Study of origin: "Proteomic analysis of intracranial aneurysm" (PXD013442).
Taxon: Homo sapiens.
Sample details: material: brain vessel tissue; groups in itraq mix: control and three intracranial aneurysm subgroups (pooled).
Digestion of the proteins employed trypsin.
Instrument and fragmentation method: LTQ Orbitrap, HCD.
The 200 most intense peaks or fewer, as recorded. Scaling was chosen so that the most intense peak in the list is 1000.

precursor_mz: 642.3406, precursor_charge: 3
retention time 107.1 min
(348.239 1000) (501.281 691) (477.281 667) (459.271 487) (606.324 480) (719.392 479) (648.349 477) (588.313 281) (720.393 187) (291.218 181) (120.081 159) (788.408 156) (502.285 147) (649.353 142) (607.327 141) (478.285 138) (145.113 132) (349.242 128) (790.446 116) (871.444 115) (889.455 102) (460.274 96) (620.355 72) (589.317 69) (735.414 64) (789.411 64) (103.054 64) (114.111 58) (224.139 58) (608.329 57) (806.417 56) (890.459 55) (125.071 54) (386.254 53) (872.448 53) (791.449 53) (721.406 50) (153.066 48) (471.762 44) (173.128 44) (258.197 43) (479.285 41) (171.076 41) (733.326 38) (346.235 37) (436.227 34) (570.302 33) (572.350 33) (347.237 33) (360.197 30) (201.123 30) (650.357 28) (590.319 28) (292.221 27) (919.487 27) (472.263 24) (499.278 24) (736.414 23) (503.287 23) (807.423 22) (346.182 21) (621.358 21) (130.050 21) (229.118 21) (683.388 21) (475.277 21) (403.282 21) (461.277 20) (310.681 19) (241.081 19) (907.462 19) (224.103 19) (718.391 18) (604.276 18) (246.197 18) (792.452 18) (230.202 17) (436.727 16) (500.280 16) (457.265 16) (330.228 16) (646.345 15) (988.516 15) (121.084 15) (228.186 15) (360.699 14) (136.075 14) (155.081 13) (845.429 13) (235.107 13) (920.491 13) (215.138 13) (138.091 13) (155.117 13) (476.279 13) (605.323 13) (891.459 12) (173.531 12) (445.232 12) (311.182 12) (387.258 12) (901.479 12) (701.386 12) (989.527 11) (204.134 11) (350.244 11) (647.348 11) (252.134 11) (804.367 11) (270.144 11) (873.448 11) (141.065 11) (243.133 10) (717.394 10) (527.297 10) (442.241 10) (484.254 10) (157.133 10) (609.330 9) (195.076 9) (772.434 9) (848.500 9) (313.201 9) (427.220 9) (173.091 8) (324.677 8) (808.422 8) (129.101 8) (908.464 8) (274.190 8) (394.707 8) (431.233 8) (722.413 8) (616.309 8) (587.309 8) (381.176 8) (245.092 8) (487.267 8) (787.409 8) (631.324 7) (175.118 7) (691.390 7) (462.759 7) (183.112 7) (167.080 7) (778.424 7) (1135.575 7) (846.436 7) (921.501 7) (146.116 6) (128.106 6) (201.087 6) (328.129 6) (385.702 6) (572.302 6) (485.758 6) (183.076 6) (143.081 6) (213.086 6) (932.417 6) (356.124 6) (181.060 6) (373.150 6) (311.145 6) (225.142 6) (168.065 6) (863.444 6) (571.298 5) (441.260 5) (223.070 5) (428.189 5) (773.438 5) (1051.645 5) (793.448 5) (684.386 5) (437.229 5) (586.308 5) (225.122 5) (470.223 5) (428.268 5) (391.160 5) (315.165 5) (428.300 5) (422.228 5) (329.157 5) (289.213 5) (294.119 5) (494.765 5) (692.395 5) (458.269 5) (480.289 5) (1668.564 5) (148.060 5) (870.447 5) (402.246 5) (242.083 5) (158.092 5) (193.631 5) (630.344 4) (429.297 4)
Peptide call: (+144.10)-LQDFASTVEALEEGK(+144.10)
Assignment confidence: 99%
Other contenders: none found
Chemical formula: C79[13C]6H137N19[15N]2O29; Intensity explained: 79%; Bonds covered: 13 of 14; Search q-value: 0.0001; Protein match: Myosin-11 (MYH11, P35749); Taxon: Homo sapiens; Order not fixed by the main ion series: A10-L11
Annotation: 114.111 = reporter ion, 120.081 = immonium F, 121.084 = immonium F 13C, 173.091 = int EA-CO, 173.128 = int TV-CO, 183.076 = int EA-H2O, 183.112 = int TV-H2O, 201.087 = int EA, 201.123 = int TV, 215.138 = int LE-CO, 225.122 = int LE-H2O, 229.118 = int VE, 230.202 = a1, 243.133 = int LE, 258.197 = b1, 274.190 = y1-NH3, 291.218 = y1, 292.221 = y1 13C, 330.228 = y2-H2O, 348.239 = y2, 349.242 = y2 13C, 350.244 = y2 13C2, 386.254 = b2, 387.258 = b2 13C, 391.160 = int QDF, 459.271 = y3-H2O, 460.274 = y3-H2O 13C, 461.277 = y3-H2O 13C2, 477.281 = y3, 478.285 = y3 13C, 479.285 = y3 13C2, 480.289 = y3 13C3, 484.254 = b3-NH3, 501.281 = b3, 502.285 = b3 13C, 503.287 = b3 13C2, 588.313 = y4-H2O, 589.317 = y4-H2O 13C, 590.319 = y4-H2O 13C2, 606.324 = y4, 607.327 = y4 13C, 608.329 = y4 13C2, 609.330 = y4 13C3, 620.355 = a4, 621.358 = a4 13C, 630.344 = b4-H2O, 631.324 = b4-NH3, 648.349 = b4, 649.353 = b4 13C, 650.357 = b4 13C2, 691.390 = a5, 692.395 = a5 13C, 701.386 = b5-H2O, 719.392 = b5, 720.393 = b5 13C, 772.434 = y6-H2O, 773.438 = y6-H2O 13C, 778.424 = a6, 788.408 = b6-H2O, 789.411 = b6-H2O 13C, 790.446 = y6, 791.449 = y6 13C, 792.452 = y6 13C2, 806.417 = b6, 807.423 = b6 13C, 808.422 = b6 13C2, 889.455 = b7-H2O, 890.459 = b7-H2O 13C, 891.459 = b7-H2O 13C2, 901.479 = y7-H2O, 907.462 = b7, 908.464 = b7 13C, 919.487 = y7, 920.491 = y7 13C, 921.501 = y7 13C2, 988.516 = b8-H2O, 989.527 = b8-H2O 13C, 1135.575 = b9